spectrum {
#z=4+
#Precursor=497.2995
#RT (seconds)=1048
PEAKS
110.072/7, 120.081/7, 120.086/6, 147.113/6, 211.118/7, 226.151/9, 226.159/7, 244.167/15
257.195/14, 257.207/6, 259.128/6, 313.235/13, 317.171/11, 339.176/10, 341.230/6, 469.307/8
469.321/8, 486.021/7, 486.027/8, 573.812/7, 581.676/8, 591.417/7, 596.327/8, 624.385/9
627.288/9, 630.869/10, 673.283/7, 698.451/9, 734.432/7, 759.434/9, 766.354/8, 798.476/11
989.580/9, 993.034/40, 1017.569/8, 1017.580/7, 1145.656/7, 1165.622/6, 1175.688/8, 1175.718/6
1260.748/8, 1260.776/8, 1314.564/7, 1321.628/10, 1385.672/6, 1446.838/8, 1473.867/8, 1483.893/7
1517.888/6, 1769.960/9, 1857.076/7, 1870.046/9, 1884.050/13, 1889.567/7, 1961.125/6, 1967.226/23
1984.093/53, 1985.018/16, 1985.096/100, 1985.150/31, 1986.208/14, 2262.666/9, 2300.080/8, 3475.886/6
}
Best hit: RALKAWSVARLSQKFPK [99%]
Modified residues: none
Chemical formula: C92H152N28O21
Explained intensity: 18%
Protein's organism: Bos taurus
Precursor neutral mass: 1985.169 Da
Stretches of unproven order: R1-L3, S7-L11, S12-K14
Fragment matches: 120.081: imm F, 147.113: y1, 211.118: b2-NH3, 226.159: b4-H2O 2+, 244.167: y2, 313.235: a3, 341.230: b3, 469.321: b4, 581.676: b15 3+, 630.869: y11 2+, 734.432: y6, 759.434: y13 2+, 798.476: b14 2+, 1260.748: y11, 1446.838: y12, 1517.888: y13

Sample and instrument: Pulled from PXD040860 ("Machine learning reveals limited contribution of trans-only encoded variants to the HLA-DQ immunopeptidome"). Organism of origin: Homo sapiens. Conditions of this sample: run type: fraction series; strain: IHW09043; material: HLA-homozygous B lymphoblastoid cells; medium: RPMI with 15% fetal bovine serum and sodium pyruvate; extract: HLA-DQ-bound peptides (SPVL3 antibody affinity eluate); fraction: RP-HPLC fraction 21. The peptides were not produced by a protease digestion step. Note that the instrument was TripleTOF 5600.